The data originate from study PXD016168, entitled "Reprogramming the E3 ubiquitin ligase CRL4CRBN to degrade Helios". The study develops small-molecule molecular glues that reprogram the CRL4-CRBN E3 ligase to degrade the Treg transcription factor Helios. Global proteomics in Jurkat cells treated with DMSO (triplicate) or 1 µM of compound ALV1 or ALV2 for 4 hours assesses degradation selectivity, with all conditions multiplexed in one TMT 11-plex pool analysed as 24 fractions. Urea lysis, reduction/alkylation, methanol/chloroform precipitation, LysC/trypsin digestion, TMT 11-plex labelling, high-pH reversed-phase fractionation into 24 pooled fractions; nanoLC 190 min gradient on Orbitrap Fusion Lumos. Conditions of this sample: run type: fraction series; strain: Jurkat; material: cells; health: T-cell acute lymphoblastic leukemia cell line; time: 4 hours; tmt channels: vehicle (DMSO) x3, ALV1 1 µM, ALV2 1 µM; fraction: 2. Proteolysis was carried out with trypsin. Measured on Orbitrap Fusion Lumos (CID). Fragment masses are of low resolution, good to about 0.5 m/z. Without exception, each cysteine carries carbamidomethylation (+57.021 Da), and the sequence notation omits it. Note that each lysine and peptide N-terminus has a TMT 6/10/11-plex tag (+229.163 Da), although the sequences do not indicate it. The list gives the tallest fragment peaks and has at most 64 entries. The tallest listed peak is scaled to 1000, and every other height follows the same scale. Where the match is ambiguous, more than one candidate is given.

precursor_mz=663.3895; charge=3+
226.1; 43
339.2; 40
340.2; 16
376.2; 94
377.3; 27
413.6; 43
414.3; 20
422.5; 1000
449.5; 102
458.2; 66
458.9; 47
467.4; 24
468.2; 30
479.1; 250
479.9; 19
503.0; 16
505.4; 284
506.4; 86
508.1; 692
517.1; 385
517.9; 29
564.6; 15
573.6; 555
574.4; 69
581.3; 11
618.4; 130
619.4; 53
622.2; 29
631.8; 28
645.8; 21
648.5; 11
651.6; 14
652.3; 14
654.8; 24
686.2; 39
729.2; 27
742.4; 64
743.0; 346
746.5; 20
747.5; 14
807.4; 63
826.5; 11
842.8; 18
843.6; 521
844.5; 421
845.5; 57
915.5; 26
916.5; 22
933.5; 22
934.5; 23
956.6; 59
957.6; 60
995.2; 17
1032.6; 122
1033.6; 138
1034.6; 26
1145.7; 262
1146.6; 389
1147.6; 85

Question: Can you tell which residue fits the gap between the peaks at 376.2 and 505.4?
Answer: Gap: 129.2 | Match: glutamate (E) | Residue mass: 129.0

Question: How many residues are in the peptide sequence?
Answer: A total of 13 residues.

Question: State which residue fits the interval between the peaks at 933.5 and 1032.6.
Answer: The residue mass of valine (V) is 99.1, which matches the gap of 99.1.

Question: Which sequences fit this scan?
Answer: LDLCTTVLPQIEK 99%

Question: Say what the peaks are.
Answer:
- y1, 376.2
- y2, 505.4
- y3, 618.4
- y4, 746.5
- y5, 843.6
- y5 2+, 422.5
- y6, 956.6
- y6 2+, 479.1
- b6, 933.5
- b6 2+, 467.4
- b7, 1032.6
- b7 2+, 517.1
- b8, 1145.7
- b8 2+, 573.6
- b11 2+, 742.4
- b6-H2O, 915.5
- b7-H2O 2+, 508.1
- y1 isotope, 377.3
- y2 isotope, 506.4
- y3 isotope, 619.4